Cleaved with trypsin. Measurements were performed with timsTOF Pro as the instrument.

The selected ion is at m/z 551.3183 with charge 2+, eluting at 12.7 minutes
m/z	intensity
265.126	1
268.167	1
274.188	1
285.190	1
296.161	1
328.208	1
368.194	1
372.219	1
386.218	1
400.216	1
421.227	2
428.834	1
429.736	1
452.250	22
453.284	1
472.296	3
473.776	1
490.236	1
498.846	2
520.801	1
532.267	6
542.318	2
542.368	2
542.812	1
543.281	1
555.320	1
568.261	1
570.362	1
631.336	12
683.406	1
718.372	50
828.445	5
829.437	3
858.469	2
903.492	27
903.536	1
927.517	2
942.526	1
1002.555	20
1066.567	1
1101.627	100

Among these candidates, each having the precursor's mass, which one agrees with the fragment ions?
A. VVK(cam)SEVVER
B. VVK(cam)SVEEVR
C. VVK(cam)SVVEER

Candidate B: VVK(cam)SVEEVR.

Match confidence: fairly high, 90%
Fragment assignments: 274.188 = y2, 285.190 = int. VK(cam), 452.250 = y7++, 453.284 = b4-H2O, 532.267 = y4, 542.318 = p-H2O++, 542.368 = a5, 542.812 = p-NH3++, 570.362 = b5, 631.336 = y5, 718.372 = y6, 828.445 = b7, 903.492 = y7, 927.517 = b8, 1002.555 = y8, 1101.627 = p